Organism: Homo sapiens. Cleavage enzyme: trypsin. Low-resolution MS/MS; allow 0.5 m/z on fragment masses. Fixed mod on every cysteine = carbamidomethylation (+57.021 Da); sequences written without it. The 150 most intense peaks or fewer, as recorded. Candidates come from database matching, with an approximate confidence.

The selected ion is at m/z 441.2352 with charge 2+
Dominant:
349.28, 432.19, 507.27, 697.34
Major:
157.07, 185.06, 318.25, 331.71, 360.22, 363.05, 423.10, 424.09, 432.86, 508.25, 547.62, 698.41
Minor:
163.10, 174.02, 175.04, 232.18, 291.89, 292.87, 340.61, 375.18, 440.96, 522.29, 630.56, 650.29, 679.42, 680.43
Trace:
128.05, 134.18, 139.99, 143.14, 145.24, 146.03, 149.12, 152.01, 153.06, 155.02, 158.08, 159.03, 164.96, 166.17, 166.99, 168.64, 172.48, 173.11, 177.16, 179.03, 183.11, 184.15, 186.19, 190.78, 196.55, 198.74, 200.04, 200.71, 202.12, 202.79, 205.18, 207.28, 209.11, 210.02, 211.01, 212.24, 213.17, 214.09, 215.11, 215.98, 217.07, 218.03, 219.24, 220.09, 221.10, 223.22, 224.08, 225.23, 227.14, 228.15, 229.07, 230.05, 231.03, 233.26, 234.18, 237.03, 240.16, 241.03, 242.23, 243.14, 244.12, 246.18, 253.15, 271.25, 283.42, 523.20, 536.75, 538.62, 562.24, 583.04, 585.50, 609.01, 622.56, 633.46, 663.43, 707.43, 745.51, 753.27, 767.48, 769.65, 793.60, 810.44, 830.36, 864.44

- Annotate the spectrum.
  m/z 157.07: y1-18 or a2
m/z 185.06: b2
m/z 232.18: y2
m/z 349.28: y5^2
m/z 360.22: y3
m/z 375.18: b3
m/z 432.19: parent-18^2
m/z 507.27: y4
m/z 508.25: y4 M+1
m/z 522.29: b4
m/z 523.20: b4 M+1
m/z 650.29: b5
m/z 679.42: a6 or y5-18
m/z 697.34: y5
m/z 698.41: y5 M+1
m/z 707.43: b6

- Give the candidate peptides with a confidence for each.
  * ALW[+3.9949]FQGR, probability 0.90

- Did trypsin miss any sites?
  It has none.

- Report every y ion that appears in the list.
  y2, y3, y4 and y5.